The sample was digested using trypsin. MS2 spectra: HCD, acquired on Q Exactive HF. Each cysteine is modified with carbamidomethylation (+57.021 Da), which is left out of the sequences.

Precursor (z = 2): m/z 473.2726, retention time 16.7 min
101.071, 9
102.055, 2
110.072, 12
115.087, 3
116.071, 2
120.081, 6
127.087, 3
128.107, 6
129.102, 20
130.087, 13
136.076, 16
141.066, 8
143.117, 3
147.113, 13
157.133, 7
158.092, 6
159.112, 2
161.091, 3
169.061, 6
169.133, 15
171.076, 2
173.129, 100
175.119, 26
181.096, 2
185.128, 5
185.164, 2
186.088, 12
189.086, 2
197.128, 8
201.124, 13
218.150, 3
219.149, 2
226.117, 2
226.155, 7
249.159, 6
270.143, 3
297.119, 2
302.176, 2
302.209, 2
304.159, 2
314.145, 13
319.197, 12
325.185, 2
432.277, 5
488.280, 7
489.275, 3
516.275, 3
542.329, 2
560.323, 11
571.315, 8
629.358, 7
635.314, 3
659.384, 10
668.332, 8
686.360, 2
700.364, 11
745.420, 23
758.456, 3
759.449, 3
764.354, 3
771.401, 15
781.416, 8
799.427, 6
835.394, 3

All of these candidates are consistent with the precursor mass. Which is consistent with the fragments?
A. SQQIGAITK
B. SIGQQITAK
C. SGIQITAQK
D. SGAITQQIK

Which one? B, SIGQQITAK.

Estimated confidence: 0.99
Labelled peaks: a2 = 173.129; y7 = 745.420; y1-18 = 129.102; y1 = 147.113; internal GQQ = 314.145; b2 = 201.124; y1-17 = 130.087; y3 = 319.197; imm. Q = 101.071; b8-18 = 781.416; b8 = 799.427; y4 = 432.277; y2 = 218.150; y3-17 = 302.176; y5-18 = 542.329